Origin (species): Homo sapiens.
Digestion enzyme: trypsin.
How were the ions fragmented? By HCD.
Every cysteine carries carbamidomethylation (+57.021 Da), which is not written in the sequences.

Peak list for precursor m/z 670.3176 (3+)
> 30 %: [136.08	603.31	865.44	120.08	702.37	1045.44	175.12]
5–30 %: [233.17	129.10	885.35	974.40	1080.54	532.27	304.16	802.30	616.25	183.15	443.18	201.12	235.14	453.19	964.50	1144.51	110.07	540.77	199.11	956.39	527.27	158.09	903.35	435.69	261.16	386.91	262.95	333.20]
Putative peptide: (-17.03)-QGHFYGETAAVYVAVEER
How sure: 99%
Chemical formula: C91H129N23O29 | Matched intensity: 71% | Bond coverage: 10 of 17 | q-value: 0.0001 | Measured neutral mass: 2007.931 Da | Order not fixed by the main ion series: Q1-F4, G6-A9, V15-E16
What each peak is: 110.07 imm H; 120.08 imm F; 136.08 imm Y; 158.09 y1-NH3; 175.12 y1; 304.16 y2; 443.18 b8-H2O^2; 453.19 b4; 532.27 y4; 603.31 y5; 616.25 b5; 702.37 y6; 865.44 y7; 885.35 b8-H2O; 956.39 b9-H2O; 964.50 y8; 974.40 b9; 1045.44 b10; 1144.51 b11